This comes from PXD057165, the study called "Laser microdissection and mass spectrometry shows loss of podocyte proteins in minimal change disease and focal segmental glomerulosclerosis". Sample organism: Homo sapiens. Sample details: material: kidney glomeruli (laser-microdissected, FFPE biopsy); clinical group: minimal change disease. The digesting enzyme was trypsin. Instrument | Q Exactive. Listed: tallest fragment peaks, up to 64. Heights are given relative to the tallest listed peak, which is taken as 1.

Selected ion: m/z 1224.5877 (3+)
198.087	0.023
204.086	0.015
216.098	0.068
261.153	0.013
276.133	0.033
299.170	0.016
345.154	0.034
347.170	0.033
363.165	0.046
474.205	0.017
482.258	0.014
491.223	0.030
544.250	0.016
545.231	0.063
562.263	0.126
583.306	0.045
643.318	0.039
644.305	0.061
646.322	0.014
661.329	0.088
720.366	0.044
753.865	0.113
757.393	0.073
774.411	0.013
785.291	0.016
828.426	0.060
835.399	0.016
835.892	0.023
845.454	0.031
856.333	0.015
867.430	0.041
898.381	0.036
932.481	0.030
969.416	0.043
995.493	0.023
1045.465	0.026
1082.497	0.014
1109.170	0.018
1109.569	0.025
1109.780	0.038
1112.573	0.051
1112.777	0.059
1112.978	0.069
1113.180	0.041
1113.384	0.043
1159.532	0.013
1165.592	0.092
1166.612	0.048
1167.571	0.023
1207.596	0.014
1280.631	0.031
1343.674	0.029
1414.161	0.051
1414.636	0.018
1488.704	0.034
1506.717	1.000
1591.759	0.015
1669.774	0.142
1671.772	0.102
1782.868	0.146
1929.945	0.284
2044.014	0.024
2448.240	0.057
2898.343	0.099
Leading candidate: NTFQAVLASSDSSSYAIFLYPEDGLQFHTTFSK [99%]
Modified residues: none
Elemental formula: C168H243N39O54
Calculated monoisotopic mass: 3670.7468 Da
Precursor mass error: -1.5 ppm
Matched intensity: 77%
Backbone bonds with an ion: 19 of 32
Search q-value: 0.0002
Protein: Nidogen-1 (NID1, P14543)
Residues: 177-209
Protein's organism: Homo sapiens
Precursor neutral mass: 3670.741 Da
Residues whose order the peaks leave open: N1-T2, S10-I17, P21-E22, G24-L25, T30-K33
Marked peaks:
198.087	b2-H2O
216.098	b2
276.133	internal FQ
299.170	internal QAV
345.154	b3-H2O
347.170	internal FQA
363.165	b3
482.258	y4
491.223	b4
544.250	b5-H2O
545.231	b5-NH3
562.263	b5
583.306	y5
643.318	b6-H2O
644.305	b6-NH3
661.329	b6
720.366	y6
753.865	y13++
757.393	b7-NH3
774.411	b7
828.426	b8-NH3
835.399	y14++
845.454	b8
867.430	y7
932.481	b9
995.493	y8
1165.592	y10
1280.631	y11
1414.161	y25++
1488.704	y13-H2O
1506.717	y13
1669.774	y14
1782.868	y15
1929.945	y16
2898.343	y26